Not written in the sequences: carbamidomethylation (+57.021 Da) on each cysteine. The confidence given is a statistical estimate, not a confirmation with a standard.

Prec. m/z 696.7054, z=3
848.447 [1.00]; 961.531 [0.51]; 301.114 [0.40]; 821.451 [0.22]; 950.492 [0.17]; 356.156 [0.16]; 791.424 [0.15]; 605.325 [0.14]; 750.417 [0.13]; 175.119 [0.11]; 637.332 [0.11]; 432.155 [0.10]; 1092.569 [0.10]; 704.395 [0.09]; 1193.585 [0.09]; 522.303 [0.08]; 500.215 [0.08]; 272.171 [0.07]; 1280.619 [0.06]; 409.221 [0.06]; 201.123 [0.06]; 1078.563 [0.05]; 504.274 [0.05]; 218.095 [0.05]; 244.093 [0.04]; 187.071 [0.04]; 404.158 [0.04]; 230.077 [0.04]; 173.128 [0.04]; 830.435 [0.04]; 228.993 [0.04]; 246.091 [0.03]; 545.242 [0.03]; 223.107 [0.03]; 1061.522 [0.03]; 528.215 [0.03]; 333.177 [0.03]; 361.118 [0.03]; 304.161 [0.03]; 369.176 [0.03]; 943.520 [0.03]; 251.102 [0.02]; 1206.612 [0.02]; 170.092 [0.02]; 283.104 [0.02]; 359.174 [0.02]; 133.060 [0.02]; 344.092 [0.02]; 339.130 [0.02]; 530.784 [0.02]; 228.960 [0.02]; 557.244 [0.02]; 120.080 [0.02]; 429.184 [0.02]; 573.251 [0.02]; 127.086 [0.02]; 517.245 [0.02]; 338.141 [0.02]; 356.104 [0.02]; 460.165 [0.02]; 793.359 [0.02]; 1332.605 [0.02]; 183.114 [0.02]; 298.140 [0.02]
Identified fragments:
ion	m/z
y1	175.119
y3	409.221
y4	522.303
y5	637.332
y6	750.417
y7	821.451
y8	950.492
y9	1078.563
y10	1193.585
y11	1280.619
y9-NH3	1061.522
y9-H2O²⁺	530.784
y16-H2O²⁺	943.520
int. SDQE	460.165
Call: S[Dehydrated]DKIIRLSDQEALDIAYR (prob. 30%); or SD[Dehydrated]KIIRLSDQEALDIAYR (prob. 25%); or SDKIIRLS[Dehydrated]DQEALDIAYR (prob. 20%)
The site of the modification is ambiguous.

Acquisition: Conditions of this sample: organism: Metallosphaera javensis; material: whole cells; treatment: none (host monoculture). The proteins had been digested by trypsin. The spectra come from Orbitrap Exploris 480, and fragmentation was by HCD.